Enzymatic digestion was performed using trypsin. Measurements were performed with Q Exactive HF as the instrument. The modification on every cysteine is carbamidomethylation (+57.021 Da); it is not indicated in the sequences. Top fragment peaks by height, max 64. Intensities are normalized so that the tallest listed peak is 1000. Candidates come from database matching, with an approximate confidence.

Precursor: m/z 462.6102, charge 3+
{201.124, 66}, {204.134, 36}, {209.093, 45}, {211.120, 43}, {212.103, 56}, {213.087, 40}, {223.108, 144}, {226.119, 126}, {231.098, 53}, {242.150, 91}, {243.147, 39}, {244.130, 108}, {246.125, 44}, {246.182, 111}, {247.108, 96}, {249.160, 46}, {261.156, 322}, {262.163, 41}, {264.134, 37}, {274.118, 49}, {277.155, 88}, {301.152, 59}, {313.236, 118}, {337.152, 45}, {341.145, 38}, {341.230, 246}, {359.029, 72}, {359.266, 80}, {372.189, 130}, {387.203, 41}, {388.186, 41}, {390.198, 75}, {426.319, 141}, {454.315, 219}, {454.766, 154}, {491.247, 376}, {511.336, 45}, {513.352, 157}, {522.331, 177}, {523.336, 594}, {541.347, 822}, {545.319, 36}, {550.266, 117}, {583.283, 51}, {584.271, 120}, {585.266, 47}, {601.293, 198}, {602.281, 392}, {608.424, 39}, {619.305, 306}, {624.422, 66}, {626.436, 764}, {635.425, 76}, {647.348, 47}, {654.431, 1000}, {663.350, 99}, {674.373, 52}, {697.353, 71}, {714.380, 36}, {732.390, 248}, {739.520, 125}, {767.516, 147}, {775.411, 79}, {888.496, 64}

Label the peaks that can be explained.
261.156	y2 +NK
390.198	y3 +E
491.247	y4 +T
246.125	y4 2+
619.305	y5 +Q
732.390	y6 +L
341.230	b3 +RAI
454.315	b4 +I
541.347	b5 +S
654.431	b6 +L
767.516	b7 +L
243.147	y2-H2O
244.130	y2-NH3
372.189	y3-H2O
601.293	y5-H2O
602.281	y5-NH3
301.152	y5-H2O 2+
714.380	y6-H2O
211.120	b2-NH3
523.336	b5-H2O
313.236	a3
426.319	a4
513.352	a5
626.436	a6
739.520	a7
201.124	int(IS)
213.087	int(TE-H2O)
231.098	int(TE)
242.150	int(LQ)

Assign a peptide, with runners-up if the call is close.
RAIISLLQTENK
Confidence: very strong

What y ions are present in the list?
y2, y3, y4, y5 and y6.